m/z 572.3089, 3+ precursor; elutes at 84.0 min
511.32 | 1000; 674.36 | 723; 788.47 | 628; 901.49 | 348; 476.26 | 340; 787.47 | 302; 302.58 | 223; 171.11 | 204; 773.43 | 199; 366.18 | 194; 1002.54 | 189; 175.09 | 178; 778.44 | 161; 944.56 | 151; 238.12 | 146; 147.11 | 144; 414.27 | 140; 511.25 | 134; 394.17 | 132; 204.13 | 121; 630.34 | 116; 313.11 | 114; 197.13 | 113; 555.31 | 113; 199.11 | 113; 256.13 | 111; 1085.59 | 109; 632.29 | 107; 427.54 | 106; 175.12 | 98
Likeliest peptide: EGGSVVALTGAVTPPGFR
Confidence in the match: fairly high
PTMs: none
Calculated monoisotopic mass: 1713.9050 Da
Precursor error: -0.1 ppm
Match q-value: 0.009
Source protein: Enoyl reductase (ER) domain-containing protein (KK1_001103, A0A151SJE7)
Neutral mass: 1713.905 Da
Peak identities: 175.12: y1 | 313.11: b4-H2O | 476.26: y4 | 511.25: b6-H2O | 674.36: y6 | 773.43: y7 | 901.49: y9 | 1002.54: y10

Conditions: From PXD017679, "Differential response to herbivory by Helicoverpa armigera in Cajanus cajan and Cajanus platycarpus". The analysed material came from Cajanus cajan. Sample details: material: leaf. Digest: trypsin. For these measurements the instrument was Q Exactive HF.